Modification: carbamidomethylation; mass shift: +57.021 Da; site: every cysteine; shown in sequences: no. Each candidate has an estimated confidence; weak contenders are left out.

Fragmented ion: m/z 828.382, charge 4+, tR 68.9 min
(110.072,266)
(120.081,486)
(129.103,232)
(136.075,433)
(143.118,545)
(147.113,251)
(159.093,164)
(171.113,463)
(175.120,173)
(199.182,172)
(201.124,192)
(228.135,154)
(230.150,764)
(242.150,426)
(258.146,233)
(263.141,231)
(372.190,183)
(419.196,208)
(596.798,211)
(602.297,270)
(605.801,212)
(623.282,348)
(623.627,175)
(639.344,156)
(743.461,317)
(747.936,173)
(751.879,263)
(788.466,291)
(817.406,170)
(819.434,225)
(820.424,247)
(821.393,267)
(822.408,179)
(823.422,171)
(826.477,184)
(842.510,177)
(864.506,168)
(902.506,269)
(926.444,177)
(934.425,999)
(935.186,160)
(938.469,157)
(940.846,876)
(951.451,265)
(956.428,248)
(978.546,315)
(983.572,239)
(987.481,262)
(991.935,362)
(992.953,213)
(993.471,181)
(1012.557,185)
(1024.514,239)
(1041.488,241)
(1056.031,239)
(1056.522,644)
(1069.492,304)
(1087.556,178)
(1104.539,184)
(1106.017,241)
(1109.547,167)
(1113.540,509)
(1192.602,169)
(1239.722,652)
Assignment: AVAVGSLCDNIEVDPETGDLWLGCHPN[+0.9840]GWK
P(correct): 0.80
Fragment matches: imm H (110.072), y_1-H2O (129.103), a_2 (143.118), y_1 (147.113), imm W (159.093), b_2 (171.113), internal AVG (228.135), b_3 (242.150), internal GSL (258.146), y_10+++ (419.196), y_5 (602.297), y_16+++ (623.282), y_14++ (821.393), y_16++ (934.425), y_17++ (991.935), y_18++ (1041.488), y_9 (1069.492)

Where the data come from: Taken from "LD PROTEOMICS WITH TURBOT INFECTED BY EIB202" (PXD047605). Sample organism: Scophthalmus maximus. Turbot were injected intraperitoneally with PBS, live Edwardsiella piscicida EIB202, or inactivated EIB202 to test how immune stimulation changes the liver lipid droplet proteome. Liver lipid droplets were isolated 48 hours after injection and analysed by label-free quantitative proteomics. The sample: material: liver lipid droplets; time: 48 hours post-injection; treatment: PBS injection (control). Digestion: trypsin. The fragmentation method was HCD, and the measurements were made on Q Exactive HF.